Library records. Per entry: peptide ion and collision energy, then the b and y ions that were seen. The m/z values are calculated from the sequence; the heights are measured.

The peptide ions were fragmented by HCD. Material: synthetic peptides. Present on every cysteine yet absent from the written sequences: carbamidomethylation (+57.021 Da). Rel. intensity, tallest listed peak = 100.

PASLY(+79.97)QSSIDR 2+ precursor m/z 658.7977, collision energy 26
[169.0972 56.98] [b2];[175.1190 24.00] [y1];[256.1292 39.99] [b3];[290.1459 13.00] [y2];[369.2133 13.00] [b4];[403.2299 8.00] [y3];[490.2620 14.00] [y4];[531.2368 10.00] [y8^2];[574.7528 45.00] [y9^2];[577.2940 27.00] [y5]
[610.2714 16.00] [y10^2];[612.2429 17.00] [b5];[705.3526 32.01] [y6];[740.3015 9.00] [b6];[827.3335 2.00] [b7];[914.3655 1.00] [b8];[948.3823 66.02] [y7];[1061.4663 37.01] [y8];[1142.4766 12.00] [b10];[1148.4983 100.00] [y9]
[1219.5354 29.00] [y10]

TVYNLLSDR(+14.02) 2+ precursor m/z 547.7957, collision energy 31
[189.1346 11.00] [y1];[201.1234 35.01] [b2];[304.1616 2.00] [y2];[364.1867 4.00] [b3];[391.1936 31.01] [y3];[447.7376 3.00] [y7^2];[478.2296 3.00] [b4];[504.2776 40.99] [y4];[591.3137 3.00] [b5];[617.3617 27.00] [y5]
[731.4046 35.01] [y6];[894.4680 100.00] [y7];[993.5364 1.00] [y8]

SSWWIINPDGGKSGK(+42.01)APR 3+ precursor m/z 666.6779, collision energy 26
[272.1717 4.00] [y2];[343.2088 1.00] [y3];[361.1506 14.00] [b3];[450.2565 7.00] [y9^2];[547.2300 9.00] [b4];[556.2964 39.99] [y11^2];[570.3358 1.00] [y5];[613.3178 39.99] [y12^2];[657.3679 6.00] [y6];[660.3140 7.00] [b5]
[669.8599 83.01] [y13^2];[726.4019 100.00] [y14^2];[819.4415 91.02] [y15^2];[899.5057 5.00] [y9];[912.4812 6.00] [y16^2];[1111.5854 9.00] [y11];[1225.6284 3.00] [y12]